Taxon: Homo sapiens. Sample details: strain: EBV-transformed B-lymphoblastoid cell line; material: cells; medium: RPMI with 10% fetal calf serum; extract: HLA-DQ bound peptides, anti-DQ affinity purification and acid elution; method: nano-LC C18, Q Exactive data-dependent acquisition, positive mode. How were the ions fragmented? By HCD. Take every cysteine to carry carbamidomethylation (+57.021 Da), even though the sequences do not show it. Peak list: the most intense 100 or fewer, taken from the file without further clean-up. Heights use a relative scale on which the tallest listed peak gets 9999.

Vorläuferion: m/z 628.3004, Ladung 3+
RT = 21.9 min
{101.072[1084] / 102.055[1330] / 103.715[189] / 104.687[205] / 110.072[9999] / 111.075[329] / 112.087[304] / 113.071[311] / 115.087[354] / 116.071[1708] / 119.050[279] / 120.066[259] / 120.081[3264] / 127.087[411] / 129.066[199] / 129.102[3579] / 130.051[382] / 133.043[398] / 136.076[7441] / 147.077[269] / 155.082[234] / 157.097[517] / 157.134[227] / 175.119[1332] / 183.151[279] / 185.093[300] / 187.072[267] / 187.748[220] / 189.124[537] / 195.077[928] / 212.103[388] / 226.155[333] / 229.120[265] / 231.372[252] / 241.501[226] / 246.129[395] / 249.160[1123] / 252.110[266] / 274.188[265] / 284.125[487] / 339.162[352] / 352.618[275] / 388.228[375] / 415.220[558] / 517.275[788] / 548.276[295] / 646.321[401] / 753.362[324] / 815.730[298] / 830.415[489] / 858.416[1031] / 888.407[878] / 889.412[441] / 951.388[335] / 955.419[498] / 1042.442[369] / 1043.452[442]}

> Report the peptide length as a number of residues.
It has 14 residues.

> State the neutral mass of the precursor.
1881.879 Da, calculated as (m/z − 1.00728) × 3.

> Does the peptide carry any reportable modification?
Modifications to report: none.

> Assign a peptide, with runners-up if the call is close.
YLDRYFHNQEENVR
Assignment confidence: confident, 99%

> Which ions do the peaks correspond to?
175.119 y1, 274.188 y2, 388.228 y3, 517.275 y4, 646.321 y5, 888.407 y7, 548.276 b4, 858.416 b6, 249.160 a2, 229.120 int LD, 252.110 int HN, 101.072 immonium Q, 102.055 immonium E, 110.072 immonium H, 112.087 immonium R-NH3, 120.081 immonium F, 136.076 immonium Y, 111.075 immonium H isotope, 889.412 y7 isotope

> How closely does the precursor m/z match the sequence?
Error in ppm: +1.9 (calculated m/z 628.2992).

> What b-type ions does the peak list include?
b4 and b6.

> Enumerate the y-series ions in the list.
y1, y2, y3, y4, y5 and y7.

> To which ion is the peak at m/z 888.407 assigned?
m/z 888.407 is assigned as y7, that is, the last 7 residues (NQEENVR), charge 1+.